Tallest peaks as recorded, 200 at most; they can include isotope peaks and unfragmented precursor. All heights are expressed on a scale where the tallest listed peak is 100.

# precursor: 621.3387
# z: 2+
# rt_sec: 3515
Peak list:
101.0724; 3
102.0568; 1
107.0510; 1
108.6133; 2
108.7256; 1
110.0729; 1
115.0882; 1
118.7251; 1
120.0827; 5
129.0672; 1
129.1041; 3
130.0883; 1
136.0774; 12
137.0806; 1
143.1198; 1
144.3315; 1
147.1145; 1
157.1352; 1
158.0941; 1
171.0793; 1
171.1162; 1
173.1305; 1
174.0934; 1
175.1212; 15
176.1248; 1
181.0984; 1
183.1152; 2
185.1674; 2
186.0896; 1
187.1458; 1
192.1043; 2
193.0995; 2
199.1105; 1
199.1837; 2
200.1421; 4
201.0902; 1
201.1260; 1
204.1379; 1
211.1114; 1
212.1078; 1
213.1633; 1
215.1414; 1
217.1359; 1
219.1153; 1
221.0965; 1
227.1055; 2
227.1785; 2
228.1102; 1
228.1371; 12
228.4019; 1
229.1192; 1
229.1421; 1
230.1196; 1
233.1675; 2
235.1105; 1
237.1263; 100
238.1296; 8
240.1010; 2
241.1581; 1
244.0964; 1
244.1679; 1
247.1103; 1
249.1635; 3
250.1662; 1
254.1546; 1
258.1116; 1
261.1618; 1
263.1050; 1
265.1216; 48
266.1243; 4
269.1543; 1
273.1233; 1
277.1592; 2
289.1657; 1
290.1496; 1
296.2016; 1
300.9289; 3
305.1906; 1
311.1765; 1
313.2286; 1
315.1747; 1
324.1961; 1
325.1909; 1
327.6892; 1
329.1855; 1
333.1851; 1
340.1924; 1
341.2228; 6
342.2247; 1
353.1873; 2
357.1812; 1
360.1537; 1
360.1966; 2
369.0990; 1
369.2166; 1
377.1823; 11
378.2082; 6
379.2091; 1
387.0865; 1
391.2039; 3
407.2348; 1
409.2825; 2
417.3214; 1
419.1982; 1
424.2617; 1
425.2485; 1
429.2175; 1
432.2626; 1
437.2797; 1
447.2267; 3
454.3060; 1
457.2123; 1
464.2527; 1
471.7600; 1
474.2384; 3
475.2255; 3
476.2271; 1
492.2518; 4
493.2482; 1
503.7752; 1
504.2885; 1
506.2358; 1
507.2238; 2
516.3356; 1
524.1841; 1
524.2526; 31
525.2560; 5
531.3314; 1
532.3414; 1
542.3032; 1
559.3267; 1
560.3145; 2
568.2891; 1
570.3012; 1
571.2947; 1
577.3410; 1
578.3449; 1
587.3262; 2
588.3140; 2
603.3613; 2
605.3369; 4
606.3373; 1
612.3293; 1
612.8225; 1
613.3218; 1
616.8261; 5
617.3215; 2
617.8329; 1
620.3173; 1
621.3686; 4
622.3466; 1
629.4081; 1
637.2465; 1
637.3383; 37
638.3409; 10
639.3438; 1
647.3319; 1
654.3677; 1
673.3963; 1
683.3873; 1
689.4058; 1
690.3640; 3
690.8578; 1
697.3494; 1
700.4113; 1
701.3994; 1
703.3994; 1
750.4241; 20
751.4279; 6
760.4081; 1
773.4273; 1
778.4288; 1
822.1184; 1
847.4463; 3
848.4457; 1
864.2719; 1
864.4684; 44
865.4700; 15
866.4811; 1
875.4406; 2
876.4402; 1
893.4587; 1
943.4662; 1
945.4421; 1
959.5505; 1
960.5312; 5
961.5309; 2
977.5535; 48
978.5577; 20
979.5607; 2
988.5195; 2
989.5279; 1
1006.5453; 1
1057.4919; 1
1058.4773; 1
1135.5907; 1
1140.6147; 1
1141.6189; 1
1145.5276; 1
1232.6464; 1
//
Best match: TYLNLLFSDR
Confidence: confident, 99%
Modified residues: none
Share of listed intensity explained: 81%
Cleavages seen: 9 of 9
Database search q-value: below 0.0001
Observed mass: 1240.663 Da
Stretches of unproven order: none
Interpreted peaks:
237.1263,a(2)
265.1216,b(2)
977.5535,y(8)
864.4684,y(7)
637.3383,y(5)
524.2526,y(4)
750.4241,y(6)
978.5577,y(8) M+1
865.4700,y(7) M+1
175.1212,y(1)
136.0774,immonium Y
228.1371,int(LN)
377.1823,y(3)
638.3409,y(5) M+1
238.1296,a(2) M+1
378.2082,b(3)
341.2228,int(LNL)
751.4279,y(6) M+1
525.2560,y(4) M+1
120.0827,immonium F
960.5312,y(8)-NH3
266.1243,b(2) M+1
492.2518,b(4)
605.3369,b(5)
200.1421,int(LN-CO)
249.1635,int(YL-CO)
475.2255,b(4)-NH3
847.4463,y(7)-NH3
391.2039,int(YLN)
474.2384,b(4)-H2O
360.1966,b(3)-H2O
277.1592,int(YL)
507.2238,y(4)-NH3
961.5309,y(8)-NH3 M+1
199.1837,int(LL-CO)
588.3140,b(5)-NH3
227.1785,int(LL)
979.5607,y(8) M+2
587.3262,b(5)-H2O
233.1675,int(LF-CO)
1140.6147,y(9)
360.1537,y(3)-NH3
290.1496,y(2)
577.3410,a(5)
247.1103,b(2)-H2O
848.4457,y(7)-NH3 M+1
158.0941,y(1)-NH3
606.3373,b(5) M+1
866.4811,y(7) M+2
613.3218,precursor-NH3^2 M+1
273.1233,y(2)-NH3
176.1248,y(1) M+1
229.1421,int(LN) M+1
612.3293,precursor-H2O^2
504.2885,int(YLNL)
959.5505,y(8)-H2O
700.4113,b(6)-H2O
379.2091,b(3) M+1
454.3060,int(LNLL)
612.8225,precursor-NH3^2
250.1662,int(YL-CO) M+1
476.2271,b(4)-NH3 M+1
701.3994,b(6)-NH3
464.2527,a(4)
639.3438,y(5) M+2
1141.6189,y(9) M+1
261.1618,int(LF)
342.2247,int(LNL) M+1
578.3449,a(5) M+1
235.1105,int(FS)
137.0806,immonium Y M+1

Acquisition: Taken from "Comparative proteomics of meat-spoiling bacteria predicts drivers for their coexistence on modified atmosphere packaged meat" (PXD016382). Conditions of this sample: material: bacterial cells; medium: meat simulation medium; time: exponential growth phase. The proteins had been digested by trypsin. Instrument: Q Exactive HF-X (fragmentation by HCD).